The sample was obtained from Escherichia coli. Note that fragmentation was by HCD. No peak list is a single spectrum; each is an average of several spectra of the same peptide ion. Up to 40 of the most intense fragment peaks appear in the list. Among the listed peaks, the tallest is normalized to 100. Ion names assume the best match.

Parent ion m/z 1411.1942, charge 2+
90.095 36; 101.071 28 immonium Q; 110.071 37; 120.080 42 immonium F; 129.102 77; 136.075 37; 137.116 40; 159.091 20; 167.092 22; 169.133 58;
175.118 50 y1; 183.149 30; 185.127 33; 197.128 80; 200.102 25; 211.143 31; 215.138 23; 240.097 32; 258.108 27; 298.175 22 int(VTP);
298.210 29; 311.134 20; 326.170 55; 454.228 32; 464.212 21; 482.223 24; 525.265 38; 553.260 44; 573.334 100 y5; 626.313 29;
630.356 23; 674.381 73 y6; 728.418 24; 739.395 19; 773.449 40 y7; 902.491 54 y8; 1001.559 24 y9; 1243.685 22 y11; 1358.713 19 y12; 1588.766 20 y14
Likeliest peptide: M[+57.0215]TLEQALEFIDDDELVEVTPTSIR [leaning, 70%] / MTLEQALE[+57.0215]FIDDDELVEVTPTSIR [doubtful, 10%] / MTLE[+57.0215]QALEFIDDDELVEVTPTSIR [doubtful, 10%]
The fragments leave the site open.
Protein: Large ribosomal subunit assembly factor BipA (bipA, P0DTT0) | Protein's organism: Escherichia coli